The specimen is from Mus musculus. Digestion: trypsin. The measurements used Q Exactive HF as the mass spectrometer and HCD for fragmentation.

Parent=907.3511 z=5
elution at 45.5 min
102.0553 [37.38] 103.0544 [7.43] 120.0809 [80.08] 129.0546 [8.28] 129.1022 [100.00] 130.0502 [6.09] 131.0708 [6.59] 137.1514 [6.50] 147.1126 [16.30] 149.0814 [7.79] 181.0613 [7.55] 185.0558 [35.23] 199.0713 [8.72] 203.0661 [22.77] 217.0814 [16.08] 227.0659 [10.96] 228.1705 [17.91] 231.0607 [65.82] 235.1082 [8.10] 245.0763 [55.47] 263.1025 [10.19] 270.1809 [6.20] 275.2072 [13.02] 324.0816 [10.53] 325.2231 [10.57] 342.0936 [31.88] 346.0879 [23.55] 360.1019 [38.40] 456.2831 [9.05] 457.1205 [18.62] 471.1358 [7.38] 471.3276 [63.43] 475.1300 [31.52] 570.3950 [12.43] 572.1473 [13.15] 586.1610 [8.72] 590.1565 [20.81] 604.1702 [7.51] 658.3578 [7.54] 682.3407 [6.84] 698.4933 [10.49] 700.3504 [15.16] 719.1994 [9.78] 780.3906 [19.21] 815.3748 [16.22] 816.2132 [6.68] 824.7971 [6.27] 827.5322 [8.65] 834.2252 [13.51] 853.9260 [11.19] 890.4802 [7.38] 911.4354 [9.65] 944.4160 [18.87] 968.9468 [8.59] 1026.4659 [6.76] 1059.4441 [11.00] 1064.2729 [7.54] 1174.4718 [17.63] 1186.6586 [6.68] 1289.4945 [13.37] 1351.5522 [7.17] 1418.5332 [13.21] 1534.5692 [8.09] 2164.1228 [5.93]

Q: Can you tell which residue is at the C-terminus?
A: K = lysine.

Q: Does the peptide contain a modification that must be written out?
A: No, there is none to report.

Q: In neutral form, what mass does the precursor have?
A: 4531.719 Da, i.e. (m/z − 1.00728) × 5.

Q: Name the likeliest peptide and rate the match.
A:
* VKLDEDDEDDDEDDEDDEDDDDDDFDEEETEEKVPVKK: firm

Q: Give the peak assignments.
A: imm(E) = 102.0553 | imm(F) = 120.0809 | y1-H2O+ = 129.1022 | y1+ = 147.1126 | b2+ = 228.1705 | y2+ = 275.2072 | internal KVP = 325.2231 | internal DED-H2O = 342.0936 | internal DDD = 346.0879 | internal DED = 360.1019 | b4+ = 456.2831 | y4+ = 471.3276 | internal DEDD = 475.1300 | y5+ = 570.3950 | y11++ = 658.3578 | b6-H2O+ = 682.3407 | y6+ = 698.4933 | b6+ = 700.3504 | y13++ = 780.3906 | b7+ = 815.3748 | b14++ = 824.7971 | y7+ = 827.5322 | y14++ = 853.9260 | y15++ = 911.4354 | b8+ = 944.4160 | y16++ = 968.9468 | y17++ = 1026.4659 | b9+ = 1059.4441 | b10+ = 1174.4718 | y10+ = 1186.6586 | b11+ = 1289.4945 | b12+ = 1418.5332